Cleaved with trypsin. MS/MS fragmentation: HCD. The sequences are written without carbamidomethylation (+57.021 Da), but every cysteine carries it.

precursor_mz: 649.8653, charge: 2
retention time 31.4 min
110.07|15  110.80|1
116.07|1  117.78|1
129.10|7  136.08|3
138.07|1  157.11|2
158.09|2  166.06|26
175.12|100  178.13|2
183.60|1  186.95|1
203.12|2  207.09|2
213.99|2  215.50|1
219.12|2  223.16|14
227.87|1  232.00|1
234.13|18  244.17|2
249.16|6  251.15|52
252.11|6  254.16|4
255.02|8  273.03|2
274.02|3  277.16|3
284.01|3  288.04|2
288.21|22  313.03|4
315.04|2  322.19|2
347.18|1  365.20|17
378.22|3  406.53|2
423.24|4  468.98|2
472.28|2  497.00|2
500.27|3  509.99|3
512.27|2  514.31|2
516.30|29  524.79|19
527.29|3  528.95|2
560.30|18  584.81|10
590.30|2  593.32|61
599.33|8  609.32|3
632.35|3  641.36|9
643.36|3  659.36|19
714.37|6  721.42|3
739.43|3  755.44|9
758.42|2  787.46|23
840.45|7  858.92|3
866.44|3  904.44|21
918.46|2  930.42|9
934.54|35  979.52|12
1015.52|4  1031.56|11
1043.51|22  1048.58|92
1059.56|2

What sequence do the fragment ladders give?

Neutral mass 1297.716 Da (precursor m/z 649.8653, 2+).

y series, reading in from the C-terminus, initial value water plus a proton (19.018):
y1 175.12: +156.10 = R
y2 322.19: +147.07 = F
y3 423.24: +101.05 = T
y4 560.30: +137.06 = H
y5 659.36: +99.06 = V
y6 787.46: +128.10 = K
y7 934.54: +147.08 = F
y8 1048.58: +114.04 = N
The last y ion falls 250.14 short of MH+, which corresponds to a gap consistent with H + L/I

b ions in order from the N-terminus, measured from a proton (1.007):
b2 251.15: +250.14 = a gap consistent with H + L/I
b3 365.20: +114.05 = N
b4 512.27: +147.07 = F
b6 739.43: +227.16 = a gap consistent with K + V

These steps get as far as <250.14>NFKVHTFR, leaving the gaps open.

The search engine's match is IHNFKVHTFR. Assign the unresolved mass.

250.14 Da is IH, whose residues add up to 250.143.
Whole peptide: calculated 1297.704 Da, measured 1297.716.

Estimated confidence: 0.99
Interpreted peaks: y1 175.12, y2 322.19, y3 423.24, y4 560.30, y5 659.36, y6 787.46, y7 934.54, y8 1048.58, y8^2 524.79, y9^2 593.32, b2 251.15, b3 365.20, b4 512.27, b6 739.43, y1-18 157.11, y1-17 158.09, y8-17 1031.56, y9-17^2 584.81, b3-18 347.18, b6-18 721.42, a2 223.16, p-17^2 641.36, HN internal 252.11, immonium H 110.07